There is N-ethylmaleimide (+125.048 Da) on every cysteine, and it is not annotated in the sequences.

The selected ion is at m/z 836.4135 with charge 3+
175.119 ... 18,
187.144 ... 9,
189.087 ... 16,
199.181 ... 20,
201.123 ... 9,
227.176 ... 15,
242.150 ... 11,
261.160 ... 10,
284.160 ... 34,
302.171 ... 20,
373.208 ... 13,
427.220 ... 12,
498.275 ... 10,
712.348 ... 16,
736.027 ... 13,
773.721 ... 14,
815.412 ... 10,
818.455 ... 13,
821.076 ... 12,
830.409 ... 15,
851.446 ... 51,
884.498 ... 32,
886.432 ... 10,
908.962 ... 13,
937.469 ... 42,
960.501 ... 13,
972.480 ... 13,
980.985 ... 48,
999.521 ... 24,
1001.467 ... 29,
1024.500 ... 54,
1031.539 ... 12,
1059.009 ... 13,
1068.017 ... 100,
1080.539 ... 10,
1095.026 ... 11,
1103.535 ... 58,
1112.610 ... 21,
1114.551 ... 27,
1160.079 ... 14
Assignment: TSLASSSGDGGGHGLLDFAAFDRLR
Confidence in the match: high
PTMs: none | Monoisotopic mass: 2506.2201 Da | Precursor mass error: -0.6 ppm | Backbone bonds with an ion: 10 of 24 | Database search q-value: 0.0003 | Precursor neutral mass: 2506.219 Da
Explained peaks:
- y1, 175.119
- y8^2+, 498.275
- y16^2+, 851.446
- y17^2+, 908.962
- y18^2+, 937.469
- y19^2+, 980.985
- y20^2+, 1024.500
- y21^2+, 1068.017
- y22^2+, 1103.535
- y22^3+, 736.027
- y23^2+, 1160.079
- y23^3+, 773.721
- b2, 189.087
- b3, 302.171
- b4, 373.208
- y19-17^2+, 972.480
- y21-18^2+, 1059.009
- y22-17^2+, 1095.026
- b3-18, 284.160
- p-18^3+, 830.409
- internal LL-28, 199.181
- internal SL, 201.123
- internal LL, 227.176

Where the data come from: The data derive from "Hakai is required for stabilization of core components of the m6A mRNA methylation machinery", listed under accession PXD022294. Sample from Drosophila melanogaster. The sample: strain: S2R+; material: cells; genotype: control knockdown (lacZ dsRNA). The protein sample was treated with trypsin for digestion. Data were collected with HCD fragmentation on Q Exactive Plus.